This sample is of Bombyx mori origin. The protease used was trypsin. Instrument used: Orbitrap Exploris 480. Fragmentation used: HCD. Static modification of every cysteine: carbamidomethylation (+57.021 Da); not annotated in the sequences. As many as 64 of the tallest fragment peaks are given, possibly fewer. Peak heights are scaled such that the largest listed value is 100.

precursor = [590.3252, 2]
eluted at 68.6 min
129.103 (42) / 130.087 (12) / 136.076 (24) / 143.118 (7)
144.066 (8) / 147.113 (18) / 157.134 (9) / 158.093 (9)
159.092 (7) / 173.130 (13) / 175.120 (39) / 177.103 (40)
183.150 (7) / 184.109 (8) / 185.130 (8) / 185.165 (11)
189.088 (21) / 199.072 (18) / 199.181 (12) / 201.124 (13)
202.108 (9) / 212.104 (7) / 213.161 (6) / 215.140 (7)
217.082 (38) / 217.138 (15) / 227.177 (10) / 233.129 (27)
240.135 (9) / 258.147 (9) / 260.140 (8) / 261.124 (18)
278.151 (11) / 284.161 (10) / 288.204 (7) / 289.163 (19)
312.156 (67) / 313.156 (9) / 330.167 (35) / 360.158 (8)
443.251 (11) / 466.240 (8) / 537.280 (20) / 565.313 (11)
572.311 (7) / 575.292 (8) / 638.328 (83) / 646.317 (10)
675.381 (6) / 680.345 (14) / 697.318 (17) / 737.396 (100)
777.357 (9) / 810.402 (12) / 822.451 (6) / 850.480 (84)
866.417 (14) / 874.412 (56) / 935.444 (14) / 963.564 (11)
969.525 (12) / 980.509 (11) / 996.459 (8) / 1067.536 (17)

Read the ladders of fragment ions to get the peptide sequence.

The neutral mass of the precursor (m/z 590.3252, 2+) is 1178.636 Da.

y-ion series, C-terminus onward, starting at 19.018 (water plus a proton):
y1 175.120: +156.102 = R
y3 466.240: +291.120 = a gap, perhaps Q + Y
y4 537.280: +71.040 = A
y5 638.328: +101.048 = T
y6 737.396: +99.068 = V
y7 850.480: +113.084 = L/I
y8 963.564: +113.084 = L/I
End of the y ladder to MH+: 216.08 = a gap, perhaps D + T, or E + S

Reading the b ions from the N-terminus, with a proton (1.007) as the start:
b2 217.082: +216.075 = a gap, perhaps D + T, or E + S
b3 330.167: +113.085 = L/I
b4 443.251: +113.084 = L/I

What the steps support is {216.075}LLVTA{291.120}R; they leave the rest open. L = Leu or Ile.

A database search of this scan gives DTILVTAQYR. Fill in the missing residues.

DT accounts for the 216.075 gap (calc. 216.075).
QY accounts for the 291.120 gap (calc. 291.122).
Whole peptide: calculated 1178.630 Da, measured 1178.636.

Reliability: 0.99
Labelled peaks: 136.076 is Imm-Y; 158.093 is y1-NH3; 173.130 is int VT-CO; 175.120 is y1; 185.165 is int LV-CO; 189.088 is a2; 199.072 is b2-H2O; 199.181 is int IL-CO; 201.124 is int VT; 213.161 is int LV; 215.140 is int TI; 217.082 is b2; 227.177 is int IL; 312.156 is b3-H2O; 330.167 is b3; 443.251 is b4; 466.240 is y3; 537.280 is y4; 638.328 is y5; 737.396 is y6; 850.480 is y7; 963.564 is y8